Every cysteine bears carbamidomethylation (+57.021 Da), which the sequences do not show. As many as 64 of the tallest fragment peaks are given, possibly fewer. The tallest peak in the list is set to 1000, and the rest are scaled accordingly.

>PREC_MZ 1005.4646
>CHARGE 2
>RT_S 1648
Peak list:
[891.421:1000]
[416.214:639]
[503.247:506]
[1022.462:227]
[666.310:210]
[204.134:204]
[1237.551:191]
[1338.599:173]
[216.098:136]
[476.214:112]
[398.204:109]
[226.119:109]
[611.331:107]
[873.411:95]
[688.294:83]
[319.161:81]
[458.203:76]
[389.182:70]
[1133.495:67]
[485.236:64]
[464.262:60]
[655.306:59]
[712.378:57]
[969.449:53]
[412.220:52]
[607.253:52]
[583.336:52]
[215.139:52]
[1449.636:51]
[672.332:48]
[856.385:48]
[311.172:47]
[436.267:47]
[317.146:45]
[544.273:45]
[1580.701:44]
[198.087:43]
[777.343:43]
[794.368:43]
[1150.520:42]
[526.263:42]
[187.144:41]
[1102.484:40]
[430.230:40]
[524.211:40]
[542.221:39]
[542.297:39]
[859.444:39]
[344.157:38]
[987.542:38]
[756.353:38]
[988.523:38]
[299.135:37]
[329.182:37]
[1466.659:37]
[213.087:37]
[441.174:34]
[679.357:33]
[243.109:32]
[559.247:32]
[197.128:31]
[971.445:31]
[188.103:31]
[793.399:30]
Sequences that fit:
* LTNTNQTSQMPQYSPDGK, firm, 99%
Molecular formula: C83H132N24O32S; Monoisotopic mass: 2008.9160 Da; Explained intensity: 86%; Cleavages seen: 15 of 17; Neutral mass: 2008.915 Da
Explained peaks: y8 (891.421); y4 (416.214); y5 (503.247); y9 (1022.462); y6 (666.310); y2 (204.134); y11 (1237.551); y12 (1338.599); int. TN (216.098); int. PQYS (476.214); y4-H2O (398.204); int. PQ (226.119); y8-H2O (873.411); int. PQYSPD (688.294); y3 (319.161); int. NTNQ (458.203); int. PQY (389.182); y10-NH3 (1133.495); y5-H2O (485.236); b6-NH3 (655.306); b4-H2O (412.220); b2 (215.139); y13-NH3 (1449.636); b6 (672.332); b3-H2O (311.172); int. TNT (317.146); b5 (544.273); y14 (1580.701); int. TN-H2O (198.087); y7-NH3 (777.343); y7 (794.368); y10 (1150.520); b5-H2O (526.263); a2 (187.144); b10-NH3 (1102.484); b4 (430.230); int. TNQ (344.157); b7-NH3 (756.353); int. TNT-H2O (299.135); b3 (329.182); y13 (1466.659); int. PD (213.087); int. NQ (243.109); b2-H2O (197.128); b9-NH3 (971.445); int. TN-CO (188.103)

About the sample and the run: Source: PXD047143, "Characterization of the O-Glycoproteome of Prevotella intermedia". Sample origin: Prevotella intermedia ATCC 25611 = DSM 20706. The sample: strain: ATCC 25611. The sample was digested using trypsin. Acquisition instrument: Orbitrap Fusion Lumos.